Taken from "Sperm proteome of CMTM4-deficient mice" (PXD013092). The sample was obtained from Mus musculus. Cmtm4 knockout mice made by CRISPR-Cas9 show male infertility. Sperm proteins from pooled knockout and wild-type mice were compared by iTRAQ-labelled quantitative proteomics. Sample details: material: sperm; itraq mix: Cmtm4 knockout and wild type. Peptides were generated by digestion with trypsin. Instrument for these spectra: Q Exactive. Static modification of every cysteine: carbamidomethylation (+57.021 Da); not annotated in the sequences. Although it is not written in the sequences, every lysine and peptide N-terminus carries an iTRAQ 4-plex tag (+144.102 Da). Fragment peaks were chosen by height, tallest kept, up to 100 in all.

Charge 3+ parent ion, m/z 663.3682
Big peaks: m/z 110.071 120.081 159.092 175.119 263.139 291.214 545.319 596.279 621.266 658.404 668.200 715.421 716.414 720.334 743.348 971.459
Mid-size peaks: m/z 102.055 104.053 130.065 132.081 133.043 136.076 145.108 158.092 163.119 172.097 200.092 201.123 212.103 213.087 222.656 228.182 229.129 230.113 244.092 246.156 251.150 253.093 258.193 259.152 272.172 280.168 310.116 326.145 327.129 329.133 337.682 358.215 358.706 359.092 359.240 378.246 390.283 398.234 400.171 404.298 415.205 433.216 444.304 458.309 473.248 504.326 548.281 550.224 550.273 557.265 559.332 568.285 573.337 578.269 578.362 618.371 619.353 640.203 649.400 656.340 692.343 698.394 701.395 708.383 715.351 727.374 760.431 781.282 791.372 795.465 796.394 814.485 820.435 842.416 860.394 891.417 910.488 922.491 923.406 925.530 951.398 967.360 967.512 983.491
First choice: TLVDQILSQTAN(deam)DLRR
Estimated probability: 0.85
Other contenders: TLVDQILSQ(deam)TANDLRR - 0.10
Positional isomers that this scan does not fully resolve.
PTMs: deamidation on N12
Theoretical neutral mass: 1987.0820 Da
Mass error: +0.4 ppm
Share of listed intensity explained: 16%
Bond coverage: 10 of 15
From protein: Tektin-1 (Tekt1, Q9DAJ2)
Observed mass: 1987.083 Da
Matched peaks (first sequence):
- 175.119: y1
- 444.304: y3
- 222.656: y3(2+)
- 559.332: y4
- 280.168: y4(2+)
- 337.682: y5(2+)
- 708.383: y12(2+)
- 246.156: b1
- 359.240: b2
- 458.309: b3
- 573.337: b4
- 701.395: b5
- 814.485: b6
- 158.092: y1-NH3
- 656.340: y5-H2O
- 145.108: whole tag